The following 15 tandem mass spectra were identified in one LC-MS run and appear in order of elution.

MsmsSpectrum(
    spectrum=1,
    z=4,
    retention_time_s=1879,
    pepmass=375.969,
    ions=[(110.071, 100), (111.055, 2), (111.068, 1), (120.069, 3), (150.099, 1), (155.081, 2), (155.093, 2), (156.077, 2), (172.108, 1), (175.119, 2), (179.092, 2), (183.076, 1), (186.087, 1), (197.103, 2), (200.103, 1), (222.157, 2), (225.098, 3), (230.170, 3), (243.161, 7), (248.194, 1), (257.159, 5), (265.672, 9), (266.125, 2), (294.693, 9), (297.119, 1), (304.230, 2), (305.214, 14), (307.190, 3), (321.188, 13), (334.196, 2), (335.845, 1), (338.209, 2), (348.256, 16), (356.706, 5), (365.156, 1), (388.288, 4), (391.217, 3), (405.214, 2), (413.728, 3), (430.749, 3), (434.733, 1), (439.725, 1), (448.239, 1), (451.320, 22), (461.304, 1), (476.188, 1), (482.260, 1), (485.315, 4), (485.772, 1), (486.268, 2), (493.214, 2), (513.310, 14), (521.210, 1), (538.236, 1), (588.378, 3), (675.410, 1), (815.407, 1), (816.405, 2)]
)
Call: [+304.2071]-AHQANSHK[+304.2071], 99%
Modifications: a TMTpro tag on the N-terminus and a TMTpro tag on K8
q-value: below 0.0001
From protein: Uracil-DNA glycosylase (UNG, P13051)
Fragment ions: 110.07 is imm. H; 172.11 is internal-QA-CO; 186.09 is internal-AN; 197.10 is internal-SH-CO; 200.10 is internal-QA; 225.10 is internal-SH; 257.16 is b2^2; 266.13 is internal-HQ; 294.69 is y2^2; 305.21 is cleaved tag; 321.19 is b3^2; 338.21 is y3^2; 348.26 is a1; 356.71 is b4^2; 405.21 is b5-NH3^2; 413.73 is b5^2; 430.75 is y5^2; 448.24 is b6-H2O^2; 451.32 is y1; 485.32 is a2; 485.77 is y6-H2O^2; 486.27 is y6-NH3^2; 513.31 is b2; 588.38 is y2; 675.41 is y3

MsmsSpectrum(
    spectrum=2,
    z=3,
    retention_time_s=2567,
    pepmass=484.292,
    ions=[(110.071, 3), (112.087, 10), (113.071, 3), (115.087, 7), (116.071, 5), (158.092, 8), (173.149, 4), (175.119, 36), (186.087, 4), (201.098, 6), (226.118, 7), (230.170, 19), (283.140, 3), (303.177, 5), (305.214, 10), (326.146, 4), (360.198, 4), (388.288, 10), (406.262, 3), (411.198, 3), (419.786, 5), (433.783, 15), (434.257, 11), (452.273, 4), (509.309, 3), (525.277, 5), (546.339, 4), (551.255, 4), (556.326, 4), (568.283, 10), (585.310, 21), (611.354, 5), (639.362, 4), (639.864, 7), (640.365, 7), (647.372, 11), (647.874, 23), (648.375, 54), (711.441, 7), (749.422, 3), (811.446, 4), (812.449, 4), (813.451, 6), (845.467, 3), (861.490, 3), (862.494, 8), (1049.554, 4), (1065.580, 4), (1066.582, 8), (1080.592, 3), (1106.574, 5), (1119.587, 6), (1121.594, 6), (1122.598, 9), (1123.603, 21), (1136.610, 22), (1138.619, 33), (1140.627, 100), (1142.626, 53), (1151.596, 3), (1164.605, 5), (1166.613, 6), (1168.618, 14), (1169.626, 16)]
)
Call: [+304.2071]-EK[+304.2071]PQGQR, 99%
Modifications: a TMTpro tag on the N-terminus and a TMTpro tag on K2
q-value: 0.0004
From protein: Echinoderm microtubule-associated protein-like 4 (EML4, Q9HC35)
Fragment ions: 112.09 is imm. R-NH3; 158.09 is y1-NH3; 175.12 is y1; 303.18 is y2; 305.21 is cleaved tag; 360.20 is y3; 406.26 is a1; 433.78 is b2^2; 434.26 is b1; 509.31 is y6^2; 546.34 is b4^2; 568.28 is y5-NH3; 585.31 is y5

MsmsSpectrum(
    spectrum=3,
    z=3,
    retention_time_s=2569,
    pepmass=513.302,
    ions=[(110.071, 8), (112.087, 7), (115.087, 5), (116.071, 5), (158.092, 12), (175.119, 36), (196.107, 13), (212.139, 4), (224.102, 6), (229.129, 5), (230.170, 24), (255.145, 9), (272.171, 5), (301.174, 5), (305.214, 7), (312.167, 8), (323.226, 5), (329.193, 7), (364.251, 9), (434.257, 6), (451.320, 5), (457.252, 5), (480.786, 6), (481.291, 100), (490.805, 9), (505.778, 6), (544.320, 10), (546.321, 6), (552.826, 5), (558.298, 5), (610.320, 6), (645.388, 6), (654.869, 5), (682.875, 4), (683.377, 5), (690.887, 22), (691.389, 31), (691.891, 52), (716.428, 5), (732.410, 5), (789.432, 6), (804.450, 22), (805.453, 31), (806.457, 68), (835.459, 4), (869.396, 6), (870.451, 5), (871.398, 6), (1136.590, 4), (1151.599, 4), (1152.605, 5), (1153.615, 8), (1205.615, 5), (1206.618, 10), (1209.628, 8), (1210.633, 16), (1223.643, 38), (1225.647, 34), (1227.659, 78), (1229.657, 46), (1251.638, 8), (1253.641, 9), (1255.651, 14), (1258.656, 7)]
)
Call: [+304.2071]-EK[+304.2071]NTQGPR, 90%
Modifications: a TMTpro tag on the N-terminus and a TMTpro tag on K2
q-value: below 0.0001
From protein: GTP-binding protein 4 (GTPBP4, Q9BZE4)
Fragment ions: 112.09 is imm. R-NH3; 158.09 is y1-NH3; 175.12 is y1; 229.13 is y4^2; 255.15 is y2-NH3; 272.17 is y2; 305.21 is cleaved tag; 312.17 is y3-NH3; 329.19 is y3; 434.26 is b1; 457.25 is y4; 490.81 is b3^2; 552.83 is y7^2; 558.30 is y5

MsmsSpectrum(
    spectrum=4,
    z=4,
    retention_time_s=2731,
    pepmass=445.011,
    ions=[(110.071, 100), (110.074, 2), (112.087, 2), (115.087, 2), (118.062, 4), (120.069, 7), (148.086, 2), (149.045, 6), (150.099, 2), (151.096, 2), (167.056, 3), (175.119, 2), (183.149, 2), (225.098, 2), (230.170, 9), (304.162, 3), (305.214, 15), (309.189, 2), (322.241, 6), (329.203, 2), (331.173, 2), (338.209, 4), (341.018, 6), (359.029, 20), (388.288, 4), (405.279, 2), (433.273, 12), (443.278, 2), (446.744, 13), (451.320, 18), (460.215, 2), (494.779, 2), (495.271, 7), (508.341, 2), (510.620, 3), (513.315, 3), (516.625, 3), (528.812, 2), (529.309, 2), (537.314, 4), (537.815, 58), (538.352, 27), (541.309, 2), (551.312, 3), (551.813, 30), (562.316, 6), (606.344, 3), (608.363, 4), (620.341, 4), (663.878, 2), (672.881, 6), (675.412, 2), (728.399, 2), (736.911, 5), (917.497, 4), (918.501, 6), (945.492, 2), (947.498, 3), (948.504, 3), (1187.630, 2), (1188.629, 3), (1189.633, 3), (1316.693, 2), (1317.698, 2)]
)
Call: [+304.2071]-QESSRPLHSK[+304.2071], 99%
Modifications: a TMTpro tag on the N-terminus and a TMTpro tag on K10
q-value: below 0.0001
From protein: Tripartite motif-containing protein 54 (TRIM54, Q9BYV2)
Fragment ions: 110.07 is imm. H; 112.09 is imm. R-NH3; 225.10 is internal-HS; 305.21 is cleaved tag; 329.20 is y3-H2O^2; 331.17 is internal-SSR; 338.21 is y3^2; 405.28 is a1; 433.27 is b1; 443.28 is y5^2; 446.74 is b5^2; 451.32 is y1; 460.22 is internal-ESSR; 495.27 is b6^2; 538.35 is y2; 551.81 is b7^2; 562.32 is b2; 608.36 is y8^2; 620.34 is b8^2; 663.88 is y9-H2O^2; 672.88 is y9^2; 675.41 is y3

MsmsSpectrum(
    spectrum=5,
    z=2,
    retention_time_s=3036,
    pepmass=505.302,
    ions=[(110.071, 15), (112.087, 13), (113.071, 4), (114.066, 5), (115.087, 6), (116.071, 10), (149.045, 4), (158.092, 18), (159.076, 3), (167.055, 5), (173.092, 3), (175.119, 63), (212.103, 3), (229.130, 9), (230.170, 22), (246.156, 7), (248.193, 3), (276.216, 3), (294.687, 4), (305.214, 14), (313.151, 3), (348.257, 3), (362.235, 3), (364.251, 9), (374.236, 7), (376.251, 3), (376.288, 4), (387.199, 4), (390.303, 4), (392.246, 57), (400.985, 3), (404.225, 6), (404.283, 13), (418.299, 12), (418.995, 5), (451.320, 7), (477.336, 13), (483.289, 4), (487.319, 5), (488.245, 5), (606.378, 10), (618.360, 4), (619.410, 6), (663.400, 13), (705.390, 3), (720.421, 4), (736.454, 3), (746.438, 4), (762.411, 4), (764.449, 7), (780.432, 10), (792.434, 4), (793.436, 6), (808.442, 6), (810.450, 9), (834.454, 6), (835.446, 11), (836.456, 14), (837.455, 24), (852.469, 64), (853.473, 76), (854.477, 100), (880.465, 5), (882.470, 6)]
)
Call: [+304.2071]-SLTGTAR, 95%
Modifications: a TMTpro tag on the N-terminus
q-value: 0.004
Fragment ions: 112.09 is imm. R-NH3; 158.09 is y1-NH3; 175.12 is y1; 229.13 is y2-NH3; 246.16 is y2; 305.21 is cleaved tag; 364.25 is a1; 387.20 is y4-NH3; 392.25 is b1; 404.23 is y4; 477.34 is a2; 487.32 is b2-H2O; 488.25 is y5-NH3; 606.38 is b3; 618.36 is y6; 663.40 is b4; 736.45 is a5; 746.44 is b5-H2O; 764.45 is b5

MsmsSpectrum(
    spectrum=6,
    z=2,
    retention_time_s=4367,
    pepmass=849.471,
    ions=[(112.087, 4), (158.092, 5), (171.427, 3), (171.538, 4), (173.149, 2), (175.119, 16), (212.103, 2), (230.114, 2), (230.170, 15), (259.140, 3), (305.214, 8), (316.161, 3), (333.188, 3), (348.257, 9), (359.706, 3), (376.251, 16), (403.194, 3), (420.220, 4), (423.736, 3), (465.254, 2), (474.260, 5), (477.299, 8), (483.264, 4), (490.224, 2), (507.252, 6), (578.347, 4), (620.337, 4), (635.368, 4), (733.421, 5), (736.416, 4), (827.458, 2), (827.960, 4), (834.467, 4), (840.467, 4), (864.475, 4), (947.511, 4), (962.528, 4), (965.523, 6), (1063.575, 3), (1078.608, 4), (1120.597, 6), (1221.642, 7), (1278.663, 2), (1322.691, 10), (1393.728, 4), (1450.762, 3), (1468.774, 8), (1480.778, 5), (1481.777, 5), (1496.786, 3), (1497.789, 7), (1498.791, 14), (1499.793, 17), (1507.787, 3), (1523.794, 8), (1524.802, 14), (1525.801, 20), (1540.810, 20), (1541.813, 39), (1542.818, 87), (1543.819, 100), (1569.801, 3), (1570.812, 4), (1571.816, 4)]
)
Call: [+304.2071]-ATTGTQTLLSSGTR, 99%
Modifications: a TMTpro tag on the N-terminus
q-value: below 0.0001
From protein: SURP and G-patch domain-containing protein 2 (SUGP2, Q8IX01)
Fragment ions: 112.09 is imm. R-NH3; 158.09 is y1-NH3; 175.12 is y1; 259.14 is y2-NH3; 305.21 is cleaved tag; 316.16 is y3-NH3; 333.19 is y3; 348.26 is a1; 376.25 is b1; 403.19 is y4-NH3; 420.22 is y4; 477.30 is b2; 490.22 is y5-NH3; 507.25 is y5; 578.35 is b3; 620.34 is y6; 635.37 is b4; 733.42 is y7; 736.42 is b5; 834.47 is y8; 840.47 is precursor-H2O^2; 864.48 is b6; 947.51 is b7-H2O; 962.53 is y9; 965.52 is b7; 1063.58 is y10; 1078.61 is b8; 1120.60 is y11; 1221.64 is y12; 1322.69 is y13

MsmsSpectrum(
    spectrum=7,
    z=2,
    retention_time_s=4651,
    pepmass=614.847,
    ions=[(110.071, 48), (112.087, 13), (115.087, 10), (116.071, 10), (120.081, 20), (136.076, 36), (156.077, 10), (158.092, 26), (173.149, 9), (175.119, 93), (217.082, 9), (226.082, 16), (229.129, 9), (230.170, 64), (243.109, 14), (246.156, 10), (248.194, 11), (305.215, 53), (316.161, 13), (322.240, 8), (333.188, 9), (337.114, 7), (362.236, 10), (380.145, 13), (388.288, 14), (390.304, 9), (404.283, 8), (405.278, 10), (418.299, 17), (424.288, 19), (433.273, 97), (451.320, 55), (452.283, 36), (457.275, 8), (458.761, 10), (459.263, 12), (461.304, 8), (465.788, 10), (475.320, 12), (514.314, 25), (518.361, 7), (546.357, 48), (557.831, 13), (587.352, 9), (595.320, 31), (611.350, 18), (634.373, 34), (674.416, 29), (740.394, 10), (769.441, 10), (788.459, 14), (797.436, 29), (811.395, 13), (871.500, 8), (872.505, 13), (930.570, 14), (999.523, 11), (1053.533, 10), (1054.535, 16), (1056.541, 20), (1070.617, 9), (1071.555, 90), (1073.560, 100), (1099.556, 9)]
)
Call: [+304.2071]-LSEYVSAR, 99%
Modifications: a TMTpro tag on the N-terminus
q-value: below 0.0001
From protein: Beta-1,4-N-acetylgalactosaminyltransferase 3 (B4GALNT3, Q6L9W6)
Fragment ions: 112.09 is imm. R-NH3; 136.08 is imm. Y; 158.09 is y1-NH3; 175.12 is y1; 229.13 is y2-NH3; 246.16 is y2; 305.22 is cleaved tag; 316.16 is y3-NH3; 333.19 is y3; 380.15 is internal-SEY; 390.30 is a1; 418.30 is b1; 595.32 is y5; 634.37 is b3; 769.44 is a4; 797.44 is b4; 811.40 is y7

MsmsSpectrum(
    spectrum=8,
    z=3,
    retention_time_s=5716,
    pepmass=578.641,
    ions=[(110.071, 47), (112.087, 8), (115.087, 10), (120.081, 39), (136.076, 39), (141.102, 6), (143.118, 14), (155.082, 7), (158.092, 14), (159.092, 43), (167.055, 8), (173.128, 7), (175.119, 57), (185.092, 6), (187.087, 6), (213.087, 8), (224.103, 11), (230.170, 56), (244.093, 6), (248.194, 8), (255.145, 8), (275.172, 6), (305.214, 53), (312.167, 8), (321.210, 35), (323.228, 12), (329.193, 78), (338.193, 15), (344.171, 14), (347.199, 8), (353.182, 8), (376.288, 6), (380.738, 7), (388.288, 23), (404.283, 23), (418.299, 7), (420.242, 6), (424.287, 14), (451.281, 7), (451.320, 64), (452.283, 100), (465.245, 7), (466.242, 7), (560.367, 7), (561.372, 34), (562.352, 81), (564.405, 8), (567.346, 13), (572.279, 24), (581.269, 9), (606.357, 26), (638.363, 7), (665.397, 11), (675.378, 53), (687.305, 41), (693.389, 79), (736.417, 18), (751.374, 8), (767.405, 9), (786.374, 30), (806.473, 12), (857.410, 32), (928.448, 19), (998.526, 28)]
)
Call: [+304.2071]-FPGSLAAVDQDGPR, 99%
Modifications: a TMTpro tag on the N-terminus
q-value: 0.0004
From protein: Uridine diphosphate glucose pyrophosphatase NUDT14 (NUDT14, O95848)
Fragment ions: 112.09 is imm. R-NH3; 120.08 is imm. F; 155.08 is internal-PG; 158.09 is y1-NH3; 175.12 is y1; 244.09 is internal-DQ; 255.15 is y2-NH3; 305.21 is cleaved tag; 312.17 is y3-NH3; 329.19 is y3; 424.29 is a1; 452.28 is b1; 572.28 is y5; 606.36 is b3; 665.40 is a4; 675.38 is b4-H2O; 687.31 is y6; 693.39 is b4; 786.37 is y7; 806.47 is b5; 857.41 is y8; 928.45 is y9

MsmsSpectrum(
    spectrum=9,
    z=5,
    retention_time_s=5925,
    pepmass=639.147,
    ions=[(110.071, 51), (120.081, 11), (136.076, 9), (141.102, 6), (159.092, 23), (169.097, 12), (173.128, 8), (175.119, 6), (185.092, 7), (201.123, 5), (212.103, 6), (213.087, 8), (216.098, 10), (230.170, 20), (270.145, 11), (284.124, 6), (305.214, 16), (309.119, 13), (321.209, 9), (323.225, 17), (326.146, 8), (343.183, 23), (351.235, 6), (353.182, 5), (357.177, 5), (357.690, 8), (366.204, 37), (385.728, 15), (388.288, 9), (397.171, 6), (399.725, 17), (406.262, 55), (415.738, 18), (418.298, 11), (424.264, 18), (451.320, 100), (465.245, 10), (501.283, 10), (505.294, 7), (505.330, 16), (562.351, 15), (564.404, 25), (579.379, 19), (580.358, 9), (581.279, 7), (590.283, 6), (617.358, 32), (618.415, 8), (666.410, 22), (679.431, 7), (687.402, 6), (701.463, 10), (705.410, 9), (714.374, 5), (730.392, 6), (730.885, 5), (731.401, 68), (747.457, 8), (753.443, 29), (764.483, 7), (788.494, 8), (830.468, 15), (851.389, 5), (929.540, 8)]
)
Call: [+304.2071]-TPNNVVSTPAPSPDASQLASSLSSQK[+304.2071], 90%
Modifications: a TMTpro tag on the N-terminus and a TMTpro tag on K26
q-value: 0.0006
From protein: LIM domain only protein 7 (LMO7, Q8WWI1)
Fragment ions: 270.15 is internal-TPA; 284.12 is internal-PDA; 305.21 is cleaved tag; 326.15 is internal-PNN; 353.18 is internal-PAPS; 357.18 is internal-STPA; 397.17 is internal-PSPD; 406.26 is b1; 451.32 is y1; 562.35 is y2-NH3; 579.38 is y2; 617.36 is b3; 666.41 is y3; 714.37 is b4-NH3; 731.40 is b4; 753.44 is y4; 830.47 is b5; 929.54 is b6

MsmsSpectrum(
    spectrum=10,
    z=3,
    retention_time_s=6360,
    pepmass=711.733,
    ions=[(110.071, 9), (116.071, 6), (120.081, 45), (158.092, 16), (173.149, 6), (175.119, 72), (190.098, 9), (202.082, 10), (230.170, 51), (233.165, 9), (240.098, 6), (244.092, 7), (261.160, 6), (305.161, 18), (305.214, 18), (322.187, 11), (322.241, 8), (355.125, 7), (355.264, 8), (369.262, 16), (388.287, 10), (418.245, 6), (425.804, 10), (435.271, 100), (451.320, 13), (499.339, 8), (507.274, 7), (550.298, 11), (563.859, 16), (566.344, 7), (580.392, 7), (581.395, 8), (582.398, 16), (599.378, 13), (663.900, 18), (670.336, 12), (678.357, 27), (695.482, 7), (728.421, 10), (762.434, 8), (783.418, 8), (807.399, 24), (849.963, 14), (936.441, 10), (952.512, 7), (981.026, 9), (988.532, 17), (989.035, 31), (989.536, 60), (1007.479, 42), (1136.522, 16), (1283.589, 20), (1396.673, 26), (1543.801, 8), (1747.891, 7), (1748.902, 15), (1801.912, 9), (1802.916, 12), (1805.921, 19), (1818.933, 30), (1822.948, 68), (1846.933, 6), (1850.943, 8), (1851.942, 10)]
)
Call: [+304.2071]-K[+304.2071]LFEAEEQDLFR, 99%
Modifications: a TMTpro tag on the N-terminus and a TMTpro tag on K1
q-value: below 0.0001
From protein: EH domain-containing protein 3 (EHD3, Q9NZN3)
Fragment ions: 120.08 is imm. F; 158.09 is y1-NH3; 175.12 is y1; 233.17 is internal-LF-CO; 244.09 is internal-QD; 261.16 is internal-LF; 305.16 is y2-NH3; 305.21 is cleaved tag; 322.19 is y2; 369.26 is b1^2; 418.25 is y3-NH3; 425.80 is b2^2; 435.27 is y3; 499.34 is b3^2; 550.30 is y4; 563.86 is b4^2; 599.38 is b5^2; 663.90 is b6^2; 678.36 is y5; 728.42 is b7^2; 807.40 is y6; 849.96 is b9^2; 936.44 is y7; 1007.48 is y8; 1136.52 is y9; 1283.59 is y10; 1396.67 is y11

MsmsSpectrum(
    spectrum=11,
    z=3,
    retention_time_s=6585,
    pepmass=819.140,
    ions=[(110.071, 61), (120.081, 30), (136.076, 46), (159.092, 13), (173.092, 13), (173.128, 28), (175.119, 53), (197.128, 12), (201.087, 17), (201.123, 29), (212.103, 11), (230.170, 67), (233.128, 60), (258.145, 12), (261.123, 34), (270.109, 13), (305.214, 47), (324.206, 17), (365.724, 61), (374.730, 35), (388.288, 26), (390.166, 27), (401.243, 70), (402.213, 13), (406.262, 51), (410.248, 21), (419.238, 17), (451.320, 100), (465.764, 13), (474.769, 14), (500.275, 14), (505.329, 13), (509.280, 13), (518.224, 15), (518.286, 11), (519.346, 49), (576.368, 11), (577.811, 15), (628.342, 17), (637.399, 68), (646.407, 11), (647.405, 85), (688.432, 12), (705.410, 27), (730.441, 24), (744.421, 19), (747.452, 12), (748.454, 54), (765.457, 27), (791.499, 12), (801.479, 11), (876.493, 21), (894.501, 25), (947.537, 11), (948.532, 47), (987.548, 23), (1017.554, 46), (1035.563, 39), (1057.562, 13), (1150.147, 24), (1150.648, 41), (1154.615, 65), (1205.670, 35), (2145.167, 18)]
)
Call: [+304.2071]-TVAELEAEK[+304.2071]AATITPFR, 90%
Modifications: a TMTpro tag on the N-terminus and a TMTpro tag on K9
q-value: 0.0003
From protein: NAD(P) transhydrogenase, mitochondrial (NNT, Q13423)
Fragment ions: 120.08 is imm. F; 175.12 is y1; 305.21 is cleaved tag; 402.21 is y3-NH3; 406.26 is b1; 419.24 is y3; 505.33 is b2; 576.37 is b3; 705.41 is b4; 876.49 is y8; 947.54 is b6
Another precursor seems to contribute: [+304.2071]-TIQTAESLGVPYEQWK[+304.2071] (3+, m/z 820.12): 451.32 is y1; 519.35 is b2; 637.40 is y2; 647.41 is b3; 748.45 is b4; 765.46 is y3; 894.50 is y4; 948.53 is b6; 1035.56 is b7; 1057.56 is y5; 1154.62 is y6; 1205.67 is b9

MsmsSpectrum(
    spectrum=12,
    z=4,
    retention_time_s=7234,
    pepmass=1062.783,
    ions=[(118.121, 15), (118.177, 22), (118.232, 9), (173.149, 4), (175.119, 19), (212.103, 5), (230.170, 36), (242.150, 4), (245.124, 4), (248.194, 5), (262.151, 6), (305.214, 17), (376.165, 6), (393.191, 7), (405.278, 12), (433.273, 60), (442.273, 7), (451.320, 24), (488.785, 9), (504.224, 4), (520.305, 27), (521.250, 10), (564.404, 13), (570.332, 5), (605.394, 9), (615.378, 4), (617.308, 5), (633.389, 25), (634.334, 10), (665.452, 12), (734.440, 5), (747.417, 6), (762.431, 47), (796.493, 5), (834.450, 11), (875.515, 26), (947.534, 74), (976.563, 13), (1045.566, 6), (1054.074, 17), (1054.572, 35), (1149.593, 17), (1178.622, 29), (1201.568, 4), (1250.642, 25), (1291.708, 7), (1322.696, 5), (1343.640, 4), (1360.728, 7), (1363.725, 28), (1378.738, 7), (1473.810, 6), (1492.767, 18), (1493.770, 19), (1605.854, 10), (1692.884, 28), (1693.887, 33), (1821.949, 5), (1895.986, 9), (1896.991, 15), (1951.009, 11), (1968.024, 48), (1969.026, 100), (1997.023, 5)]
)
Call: [+304.2071]-HQYYNQEWTLWDRFEVQGLQPNGEEMTLK[+304.2071], 90%
Modifications: a TMTpro tag on the N-terminus and a TMTpro tag on K29
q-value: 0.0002
From protein: Ubiquitin-like modifier-activating enzyme 1 (UBA1, P22314)
Fragment ions: 305.21 is cleaved tag; 442.27 is b1; 451.32 is y1; 564.40 is y2; 570.33 is b2; 665.45 is y3; 796.49 is y4; 1054.57 is y6; 1322.70 is y9
Another precursor seems to contribute: [+304.2071]-QSLELTSDLSILQMSR (2+, m/z 1063.08): 175.12 is y1; 262.15 is y2; 393.19 is y3; 520.31 is b2; 521.25 is y4; 633.39 is b3; 634.33 is y5; 747.42 is y6; 762.43 is b4; 834.45 is y7; 875.52 is b5; 947.53 is y8; 976.56 is b6; 1149.59 is y10; 1178.62 is b8; 1250.64 is y11; 1291.71 is b9; 1363.73 is y12; 1378.74 is b10; 1492.77 is y13; 1605.85 is y14; 1692.88 is y15

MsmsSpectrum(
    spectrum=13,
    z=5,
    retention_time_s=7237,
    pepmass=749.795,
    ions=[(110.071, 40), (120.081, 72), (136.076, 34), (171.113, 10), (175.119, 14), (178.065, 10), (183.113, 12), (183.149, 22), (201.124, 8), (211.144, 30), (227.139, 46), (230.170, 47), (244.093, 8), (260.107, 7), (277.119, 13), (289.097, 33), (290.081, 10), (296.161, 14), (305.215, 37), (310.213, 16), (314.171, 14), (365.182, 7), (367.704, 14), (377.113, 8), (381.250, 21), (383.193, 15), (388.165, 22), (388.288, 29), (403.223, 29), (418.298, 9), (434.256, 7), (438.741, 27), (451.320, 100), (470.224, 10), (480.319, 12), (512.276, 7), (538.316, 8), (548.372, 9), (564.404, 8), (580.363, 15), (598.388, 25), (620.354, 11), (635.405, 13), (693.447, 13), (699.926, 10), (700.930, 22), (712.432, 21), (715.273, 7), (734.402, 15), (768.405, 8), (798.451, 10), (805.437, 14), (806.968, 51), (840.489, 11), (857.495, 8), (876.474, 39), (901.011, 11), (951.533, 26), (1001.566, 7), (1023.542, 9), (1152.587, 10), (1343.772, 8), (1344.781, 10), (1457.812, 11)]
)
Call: [+42.0106]-AISSSSC[+57.0215]ELPLVAVC[+57.0215]QVTSTPDK[+304.2071]QQNFK[+304.2071], 90%
Modifications: acetylation on the N-terminus, carbamidomethylation on C7, carbamidomethylation on C15, a TMTpro tag on K23 and a TMTpro tag on K28
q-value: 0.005
From protein: Deaminated glutathione amidase (NIT1, Q86X76)
Fragment ions: 120.08 is imm. F; 227.14 is b2; 296.16 is b3-H2O; 305.22 is cleaved tag; 310.21 is internal-PLV; 314.17 is b3; 377.11 is internal-SC[+57.0215]E; 381.25 is internal-PLVA; 383.19 is b4-H2O; 388.17 is internal-VC[+57.0215]Q; 451.32 is y1; 470.22 is b5-H2O; 480.32 is internal-PLVAV; 538.32 is y8^3; 598.39 is y2; 700.93 is y6^2; 712.43 is y3; 798.45 is y8-NH3^2; 806.97 is y8^2; 840.49 is y4; 857.50 is y9^2; 901.01 is y10^2; 951.53 is y11^2

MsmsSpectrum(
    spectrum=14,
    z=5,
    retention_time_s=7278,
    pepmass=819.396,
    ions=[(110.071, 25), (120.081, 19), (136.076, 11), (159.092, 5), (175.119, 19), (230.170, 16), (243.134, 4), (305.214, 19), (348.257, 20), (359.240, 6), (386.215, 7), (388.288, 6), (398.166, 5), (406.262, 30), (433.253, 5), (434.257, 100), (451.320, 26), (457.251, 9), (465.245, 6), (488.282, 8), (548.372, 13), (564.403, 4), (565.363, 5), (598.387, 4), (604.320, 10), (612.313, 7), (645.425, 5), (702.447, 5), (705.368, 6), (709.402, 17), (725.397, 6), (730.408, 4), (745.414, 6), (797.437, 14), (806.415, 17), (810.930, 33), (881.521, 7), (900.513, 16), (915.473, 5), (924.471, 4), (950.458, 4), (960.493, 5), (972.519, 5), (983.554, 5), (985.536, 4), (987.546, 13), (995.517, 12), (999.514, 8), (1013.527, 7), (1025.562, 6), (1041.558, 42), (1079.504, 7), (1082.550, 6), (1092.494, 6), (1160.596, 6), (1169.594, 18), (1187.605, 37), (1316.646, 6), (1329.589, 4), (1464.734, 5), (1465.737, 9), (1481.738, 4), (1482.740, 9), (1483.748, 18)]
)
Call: [+304.2071]-C[+57.0215]FIC[+57.0215]NSQDPYHETLNPDSHLIENVVTTFAPNR, 90%
Modifications: a TMTpro tag on the N-terminus, carbamidomethylation on C1 and carbamidomethylation on C4
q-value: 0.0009
From protein: Laminin subunit beta-1 (LAMB1, P07942)
Fragment ions: 110.07 is imm. H; 120.08 is imm. F; 136.08 is imm. Y; 175.12 is y1; 305.21 is cleaved tag; 386.22 is y3; 457.25 is y4; 465.25 is b1; 604.32 is y5; 612.31 is b2; 705.37 is y6; 725.40 is b3; 806.42 is y7; 1092.49 is b15^2; 1329.59 is b8

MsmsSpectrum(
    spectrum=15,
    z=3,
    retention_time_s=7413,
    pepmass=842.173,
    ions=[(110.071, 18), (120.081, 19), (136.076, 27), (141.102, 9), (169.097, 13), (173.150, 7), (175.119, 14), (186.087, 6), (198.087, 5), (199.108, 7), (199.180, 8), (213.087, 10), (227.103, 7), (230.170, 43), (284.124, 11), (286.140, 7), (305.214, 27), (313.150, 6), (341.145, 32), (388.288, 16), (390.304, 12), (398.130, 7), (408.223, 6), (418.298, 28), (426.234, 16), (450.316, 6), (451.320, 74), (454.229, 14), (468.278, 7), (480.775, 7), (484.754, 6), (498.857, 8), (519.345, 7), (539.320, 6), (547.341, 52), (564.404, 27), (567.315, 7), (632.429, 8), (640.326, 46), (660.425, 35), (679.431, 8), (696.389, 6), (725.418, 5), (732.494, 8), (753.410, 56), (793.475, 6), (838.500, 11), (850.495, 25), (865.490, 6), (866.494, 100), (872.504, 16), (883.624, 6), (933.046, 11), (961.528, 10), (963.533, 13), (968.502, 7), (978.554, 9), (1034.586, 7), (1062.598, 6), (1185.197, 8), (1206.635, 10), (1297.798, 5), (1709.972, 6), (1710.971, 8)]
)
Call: [+304.2071]-IEIPDLELADDLK[+304.2071]K[+304.2071], 99%
Modifications: a TMTpro tag on the N-terminus, a TMTpro tag on K13 and a TMTpro tag on K14
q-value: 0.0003
From protein: Titin (TTN, Q8WZ42)
Fragment ions: 305.21 is cleaved tag; 390.30 is a1; 418.30 is b1; 451.32 is y1; 498.86 is y3^2; 519.35 is a2; 547.34 is b2; 632.43 is a3; 660.43 is b3; 872.50 is b5; 883.62 is y2; 933.05 is y11^2; 1297.80 is y6

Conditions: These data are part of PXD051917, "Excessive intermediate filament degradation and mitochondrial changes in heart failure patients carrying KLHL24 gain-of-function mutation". Organism: Homo sapiens. Protease used: trypsin. Spectra from Orbitrap Exploris 480, fragmentation method HCD.